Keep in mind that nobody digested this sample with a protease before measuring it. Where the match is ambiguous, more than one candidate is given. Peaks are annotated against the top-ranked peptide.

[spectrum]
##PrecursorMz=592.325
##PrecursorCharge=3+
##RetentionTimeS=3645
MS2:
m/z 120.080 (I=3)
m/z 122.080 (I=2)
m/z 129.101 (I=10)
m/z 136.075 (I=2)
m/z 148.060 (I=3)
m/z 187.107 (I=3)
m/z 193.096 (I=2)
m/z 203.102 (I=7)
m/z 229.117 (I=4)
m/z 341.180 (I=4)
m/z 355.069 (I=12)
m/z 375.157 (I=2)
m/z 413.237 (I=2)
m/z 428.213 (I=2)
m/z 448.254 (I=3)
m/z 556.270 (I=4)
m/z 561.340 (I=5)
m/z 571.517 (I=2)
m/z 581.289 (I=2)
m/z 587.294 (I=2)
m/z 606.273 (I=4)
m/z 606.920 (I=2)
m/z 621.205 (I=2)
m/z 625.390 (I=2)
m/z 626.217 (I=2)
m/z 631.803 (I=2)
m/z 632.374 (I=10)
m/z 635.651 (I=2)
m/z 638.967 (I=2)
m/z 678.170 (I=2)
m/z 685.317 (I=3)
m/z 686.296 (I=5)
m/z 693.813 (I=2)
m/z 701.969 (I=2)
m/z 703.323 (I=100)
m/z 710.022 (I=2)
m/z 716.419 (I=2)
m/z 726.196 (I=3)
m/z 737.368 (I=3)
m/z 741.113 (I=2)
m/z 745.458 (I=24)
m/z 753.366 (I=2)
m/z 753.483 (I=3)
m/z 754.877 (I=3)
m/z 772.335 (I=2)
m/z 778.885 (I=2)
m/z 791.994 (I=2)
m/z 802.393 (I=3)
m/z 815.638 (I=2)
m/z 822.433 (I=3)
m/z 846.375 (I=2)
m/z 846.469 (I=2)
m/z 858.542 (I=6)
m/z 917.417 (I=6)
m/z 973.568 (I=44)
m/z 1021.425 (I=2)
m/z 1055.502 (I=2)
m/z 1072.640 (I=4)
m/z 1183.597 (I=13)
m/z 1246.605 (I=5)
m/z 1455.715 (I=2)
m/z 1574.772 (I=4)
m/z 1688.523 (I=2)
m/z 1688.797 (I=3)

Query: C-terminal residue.
Glutamate, i.e. E.

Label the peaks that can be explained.
y(1) +E: 148.060
y(5): 606.273
y(6) +P: 703.323
y(7) +V: 802.393
y(8) +D: 917.417
b(4): 448.254
b(5) +L: 561.340
b(6) +A: 632.374
b(7) +L: 745.458
b(8) +L: 858.542
b(9) +D: 973.568
b(10) +V: 1072.640
y(6)-H2O: 685.317
y(6)-NH3: 686.296
a(2): 193.096
int LD: 229.117
int PDK: 341.180
int ALLD: 413.237
int PDKS: 428.213
int PDKSQ: 556.270
Y immonium: 136.075

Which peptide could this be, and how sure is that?
GYKVLALLDVPDKSQE
Posterior probability: 99%

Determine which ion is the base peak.
m/z 703.323 corresponds to y(6), i.e. the last 6 residues (PDKSQE), charge 1+.

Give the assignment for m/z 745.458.
m/z 745.458 is identified as b(7), representing the first 7 residues (GYKVLAL), charge 1+.

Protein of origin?
Golgi-resident adenosine 3',5'-bisphosphate 3'-phosphatase (BPNT2, Q2KJ53), residues 273 to 288.

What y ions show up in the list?
y1, y5, y6, y7 and y8.